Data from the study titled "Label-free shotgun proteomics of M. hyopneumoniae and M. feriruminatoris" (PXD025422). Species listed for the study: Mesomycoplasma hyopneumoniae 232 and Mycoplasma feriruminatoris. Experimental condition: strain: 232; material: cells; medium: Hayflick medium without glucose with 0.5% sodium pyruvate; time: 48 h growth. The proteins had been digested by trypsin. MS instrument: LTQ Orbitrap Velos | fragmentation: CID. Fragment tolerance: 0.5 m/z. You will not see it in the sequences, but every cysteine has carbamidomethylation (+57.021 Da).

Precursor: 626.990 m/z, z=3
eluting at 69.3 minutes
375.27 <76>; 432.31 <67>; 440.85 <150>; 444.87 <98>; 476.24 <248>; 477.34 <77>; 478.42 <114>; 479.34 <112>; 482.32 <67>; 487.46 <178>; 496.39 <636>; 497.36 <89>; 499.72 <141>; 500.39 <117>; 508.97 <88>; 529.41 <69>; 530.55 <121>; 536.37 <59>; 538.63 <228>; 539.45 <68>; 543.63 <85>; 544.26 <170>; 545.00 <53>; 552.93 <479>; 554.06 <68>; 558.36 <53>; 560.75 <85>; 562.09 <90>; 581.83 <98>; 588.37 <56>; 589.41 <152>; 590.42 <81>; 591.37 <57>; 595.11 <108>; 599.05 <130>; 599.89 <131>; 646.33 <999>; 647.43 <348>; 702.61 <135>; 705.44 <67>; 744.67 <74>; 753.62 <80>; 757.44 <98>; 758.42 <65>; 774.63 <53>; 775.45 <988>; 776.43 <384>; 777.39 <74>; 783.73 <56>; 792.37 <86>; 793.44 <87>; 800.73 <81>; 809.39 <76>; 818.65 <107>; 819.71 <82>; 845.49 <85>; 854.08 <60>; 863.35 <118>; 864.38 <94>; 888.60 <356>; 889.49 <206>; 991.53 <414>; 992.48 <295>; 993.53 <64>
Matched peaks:
- y3 +IDK, 375.27
- y4 +T, 476.24
- y5 +I, 589.41
- y6 +G, 646.33
- y7 +E, 775.45
- y8 +I, 888.60
- y8²⁺, 444.87
- y9²⁺ +Q, 508.97
- b6, 705.44
- b7 +S, 792.37
- b8 +A, 863.35
- b8²⁺, 432.31
- b9 +Q, 991.53
- b9²⁺, 496.39
- b10²⁺ +I, 552.93
- b13²⁺ +EGI, 702.61
- b15²⁺ +TI, 809.39
- y7-H2O, 757.44
- b9-H2O²⁺, 487.46
- y4 M+1, 477.34
- y6 M+1, 647.43
- y7 M+1, 776.43
- y8 M+1, 889.49
- b9 M+1, 992.48
Plausible peptides:
  FFTHATSAQIEGITIDK | high, 99%
Modifications: none
Formula: C85H131N21O27
Monoisotopic mass: 1877.9523 Da
Explained intensity: 65%
Backbone bonds with an ion: 10 of 16
Source protein: DUF1410 domain-containing protein (mhp446, Q600K9)
Protein positions: 475-491
Organism: Mesomycoplasma hyopneumoniae
Stretches of unproven order: F1-T6, D16-K17